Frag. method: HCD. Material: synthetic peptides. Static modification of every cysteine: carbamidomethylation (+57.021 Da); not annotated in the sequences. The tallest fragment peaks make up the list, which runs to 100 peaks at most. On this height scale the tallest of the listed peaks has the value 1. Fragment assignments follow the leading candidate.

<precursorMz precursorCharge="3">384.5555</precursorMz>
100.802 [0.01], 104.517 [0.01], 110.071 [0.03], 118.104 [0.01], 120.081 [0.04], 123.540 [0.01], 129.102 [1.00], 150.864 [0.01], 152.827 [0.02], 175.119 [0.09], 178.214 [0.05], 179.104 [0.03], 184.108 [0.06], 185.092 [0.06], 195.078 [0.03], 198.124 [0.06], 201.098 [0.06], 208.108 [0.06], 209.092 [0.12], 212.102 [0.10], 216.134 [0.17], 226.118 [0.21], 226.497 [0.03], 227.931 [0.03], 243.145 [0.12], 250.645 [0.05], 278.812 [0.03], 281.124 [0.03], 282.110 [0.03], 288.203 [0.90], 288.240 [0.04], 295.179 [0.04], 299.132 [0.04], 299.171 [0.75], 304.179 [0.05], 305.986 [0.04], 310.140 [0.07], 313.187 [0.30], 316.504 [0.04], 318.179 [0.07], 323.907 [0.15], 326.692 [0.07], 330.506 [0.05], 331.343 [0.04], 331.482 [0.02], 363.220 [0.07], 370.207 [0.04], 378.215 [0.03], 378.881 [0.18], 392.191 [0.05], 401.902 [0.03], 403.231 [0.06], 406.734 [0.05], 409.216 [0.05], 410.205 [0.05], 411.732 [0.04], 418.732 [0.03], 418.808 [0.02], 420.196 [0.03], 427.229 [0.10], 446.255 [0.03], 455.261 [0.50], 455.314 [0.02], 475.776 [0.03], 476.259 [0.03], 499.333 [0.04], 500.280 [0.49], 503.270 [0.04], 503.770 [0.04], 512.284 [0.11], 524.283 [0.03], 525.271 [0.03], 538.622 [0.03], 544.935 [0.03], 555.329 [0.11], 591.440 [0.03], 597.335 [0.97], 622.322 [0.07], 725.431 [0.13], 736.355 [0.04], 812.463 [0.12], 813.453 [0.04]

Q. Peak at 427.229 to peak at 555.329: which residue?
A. Subtraction gives 128.100, which matches the residue mass of lysine (K) (128.095).

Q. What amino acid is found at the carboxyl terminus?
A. R (arginine).

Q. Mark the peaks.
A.
175.119 y1 +R
288.203 y2 +L
403.231 y3 +D
500.280 y4 +P
250.645 y4^2
597.335 y5 +P
299.171 y5^2
725.431 y6 +K
363.220 y6^2
812.463 y7 +S
406.734 y7^2
455.261 y8^2 +P
512.284 y9^2 +N
243.145 b2 +KN
427.229 b4 +PS
555.329 b5 +K
326.692 b6^2 +P
446.255 y8-18^2
503.770 y9-17^2
226.118 b2-17
409.216 b4-18
410.205 b4-17
318.179 b6-17^2
378.881 precursor-17^3
184.108 internal NP-28
185.092 internal PS
198.124 internal SK-18
212.102 internal NP
216.134 internal SK
295.179 internal PSK-18
310.140 internal PPD
313.187 internal PSK
622.322 internal PSKPPD

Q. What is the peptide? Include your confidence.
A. KNPSKPPDLR
Reliability: 99%

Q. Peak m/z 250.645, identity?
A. The identity of the m/z 250.645 peak is y4^2: the last 4 residues (PDLR), charge 2+.

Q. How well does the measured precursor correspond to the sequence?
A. Calculated m/z 384.5559 implies an error of -1.0 ppm.

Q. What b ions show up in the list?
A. b2, b4, b5 and b6.